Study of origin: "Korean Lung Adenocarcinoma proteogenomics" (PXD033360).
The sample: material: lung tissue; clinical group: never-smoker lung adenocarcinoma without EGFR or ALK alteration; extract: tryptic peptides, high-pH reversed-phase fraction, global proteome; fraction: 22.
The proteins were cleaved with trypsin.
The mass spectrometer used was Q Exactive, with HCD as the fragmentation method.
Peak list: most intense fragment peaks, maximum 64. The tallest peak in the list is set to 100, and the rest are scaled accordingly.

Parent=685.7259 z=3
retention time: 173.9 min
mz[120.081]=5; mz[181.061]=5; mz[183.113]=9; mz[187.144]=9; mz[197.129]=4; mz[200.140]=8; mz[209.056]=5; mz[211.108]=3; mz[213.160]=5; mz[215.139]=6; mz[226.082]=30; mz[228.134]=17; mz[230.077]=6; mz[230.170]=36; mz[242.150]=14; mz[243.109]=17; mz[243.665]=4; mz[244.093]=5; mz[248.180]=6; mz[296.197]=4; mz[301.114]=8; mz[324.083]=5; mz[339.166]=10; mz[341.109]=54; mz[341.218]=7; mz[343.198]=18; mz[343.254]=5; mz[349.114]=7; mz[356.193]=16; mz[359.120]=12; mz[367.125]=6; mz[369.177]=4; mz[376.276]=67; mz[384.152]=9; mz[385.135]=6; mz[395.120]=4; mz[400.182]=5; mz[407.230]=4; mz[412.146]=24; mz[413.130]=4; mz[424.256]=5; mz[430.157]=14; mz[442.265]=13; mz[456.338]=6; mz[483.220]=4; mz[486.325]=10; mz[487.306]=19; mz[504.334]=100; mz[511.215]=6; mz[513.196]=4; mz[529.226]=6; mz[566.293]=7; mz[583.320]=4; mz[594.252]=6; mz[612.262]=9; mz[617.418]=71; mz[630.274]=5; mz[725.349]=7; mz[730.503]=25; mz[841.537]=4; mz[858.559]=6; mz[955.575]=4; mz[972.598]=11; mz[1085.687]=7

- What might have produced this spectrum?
  ENDAVTIQVLNQLIQK(+229.16) (firm, 99%)

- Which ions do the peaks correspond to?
  187.144 internal TI-CO, 197.129 internal TI-H2O, 200.140 internal QV-CO, 213.160 internal VL, 215.139 internal TI, 226.082 b(2)-H2O, 228.134 internal QV, 230.077 internal ND, 230.170 tag ion, 242.150 internal IQ, 243.109 internal NQ, 244.093 b(2), 301.114 internal NDA, 341.109 b(3)-H2O, 341.218 internal IQV, 343.198 internal TIQ, 356.193 internal LNQ, 359.120 b(3), 376.276 y(1), 400.182 internal NDAV, 412.146 b(4)-H2O, 413.130 b(4)-NH3, 430.157 b(4), 442.265 internal VTIQ, 486.325 y(2)-H2O, 487.306 y(2)-NH3, 504.334 y(2), 511.215 b(5)-H2O, 529.226 b(5), 612.262 b(6)-H2O, 617.418 y(3), 630.274 b(6), 725.349 b(7)-H2O, 730.503 y(4), 841.537 y(5)-NH3, 858.559 y(5), 955.575 y(6)-NH3, 972.598 y(6), 1085.687 y(7)

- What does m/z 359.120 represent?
  The signal at m/z 359.120 is annotated b(3): the first 3 residues (END), charge 1+.

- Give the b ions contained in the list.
  b2, b3, b4, b5 and b6.

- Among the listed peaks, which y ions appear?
  y1, y2, y3, y4, y5, y6 and y7.

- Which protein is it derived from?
  Vacuolar protein sorting-associated protein 35 (VPS35, Q96QK1), residues 734 to 749.